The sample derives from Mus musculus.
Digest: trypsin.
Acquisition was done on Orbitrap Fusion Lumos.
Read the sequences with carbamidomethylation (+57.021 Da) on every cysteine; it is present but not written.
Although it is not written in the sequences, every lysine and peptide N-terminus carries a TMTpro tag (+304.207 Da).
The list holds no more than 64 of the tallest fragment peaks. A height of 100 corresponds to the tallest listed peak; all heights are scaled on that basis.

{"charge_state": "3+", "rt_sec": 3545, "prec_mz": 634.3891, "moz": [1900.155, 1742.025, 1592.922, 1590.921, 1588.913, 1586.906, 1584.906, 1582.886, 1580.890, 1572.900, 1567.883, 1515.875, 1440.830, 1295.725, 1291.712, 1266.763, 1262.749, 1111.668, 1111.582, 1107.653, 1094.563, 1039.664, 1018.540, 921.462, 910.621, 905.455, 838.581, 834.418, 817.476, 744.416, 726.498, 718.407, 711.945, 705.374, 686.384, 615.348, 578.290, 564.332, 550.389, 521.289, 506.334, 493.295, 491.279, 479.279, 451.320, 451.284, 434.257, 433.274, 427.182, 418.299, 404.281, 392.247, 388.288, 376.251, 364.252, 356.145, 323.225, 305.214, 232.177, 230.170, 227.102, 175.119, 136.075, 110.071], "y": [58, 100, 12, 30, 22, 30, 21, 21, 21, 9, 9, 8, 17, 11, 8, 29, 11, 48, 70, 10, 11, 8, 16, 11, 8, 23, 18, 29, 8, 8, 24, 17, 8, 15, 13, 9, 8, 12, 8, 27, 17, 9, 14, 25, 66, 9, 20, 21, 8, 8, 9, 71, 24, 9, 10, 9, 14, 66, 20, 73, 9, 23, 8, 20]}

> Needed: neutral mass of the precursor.
Neutral mass = 3 × (m/z − 1.00728) = 1900.145 Da.

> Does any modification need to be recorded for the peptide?
No modifications to list.

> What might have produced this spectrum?
SSPEEALKK
Est. probability: 0.99
Competing matches: none found

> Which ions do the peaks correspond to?
b1+ 392.25 | y1+ 451.32 | cleaved tag 305.21 | b5+ 834.42 | b2+ 479.28 | b6+ 905.46 | b7+ 1018.54 | b4+ 705.37 | a1+ 364.25 | a2+ 451.28 | y7++ 711.95

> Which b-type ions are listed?
b1, b2, b4, b5, b6 and b7.